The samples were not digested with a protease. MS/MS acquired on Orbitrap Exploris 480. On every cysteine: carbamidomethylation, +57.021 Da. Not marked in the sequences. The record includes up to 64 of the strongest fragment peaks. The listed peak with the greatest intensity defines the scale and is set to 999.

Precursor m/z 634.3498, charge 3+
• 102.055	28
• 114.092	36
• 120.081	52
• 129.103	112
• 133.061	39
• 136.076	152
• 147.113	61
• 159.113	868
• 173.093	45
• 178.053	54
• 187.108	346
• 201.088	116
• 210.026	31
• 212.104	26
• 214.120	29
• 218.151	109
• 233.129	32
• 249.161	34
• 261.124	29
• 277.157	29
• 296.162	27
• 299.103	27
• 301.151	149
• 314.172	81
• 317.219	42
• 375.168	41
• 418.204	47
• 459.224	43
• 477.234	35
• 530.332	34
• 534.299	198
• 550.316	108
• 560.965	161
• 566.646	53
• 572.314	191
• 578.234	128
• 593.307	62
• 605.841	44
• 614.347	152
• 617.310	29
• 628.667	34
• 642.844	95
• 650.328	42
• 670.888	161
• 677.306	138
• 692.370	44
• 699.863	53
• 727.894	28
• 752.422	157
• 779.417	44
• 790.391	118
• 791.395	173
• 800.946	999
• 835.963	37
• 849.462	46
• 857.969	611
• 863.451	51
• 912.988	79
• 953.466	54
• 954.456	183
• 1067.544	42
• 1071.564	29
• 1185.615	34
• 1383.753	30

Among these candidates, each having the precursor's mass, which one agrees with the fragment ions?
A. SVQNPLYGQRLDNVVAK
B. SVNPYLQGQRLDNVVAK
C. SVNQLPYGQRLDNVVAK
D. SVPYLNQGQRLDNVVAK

B: SVNPYLQGQRLDNVVAK. Tally of matched b and y ions: 8 for A, 13 for B, 10 for C and 10 for D.

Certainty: very strong, 99%
Explained peaks: y1 at 147.113, y2 at 218.151, y3 at 317.219, y3^2 at 159.113, y5 at 530.332, y10^2 at 550.316, y11^2 at 614.347, y12^2 at 670.888, y13^2 at 752.422, y14^2 at 800.946, y14^3 at 534.299, y15^2 at 857.969, y15^3 at 572.314, b2 at 187.108, b3 at 301.151, y1-H2O at 129.103, y15-NH3^2 at 849.462, prec-NH3^3 at 628.667, int. NP at 212.104, int. VN at 214.120, int. PY-CO at 233.129, int. YL-CO at 249.161, int. PY at 261.124, int. YL at 277.157, int. NPY at 375.168, immonium Y at 136.076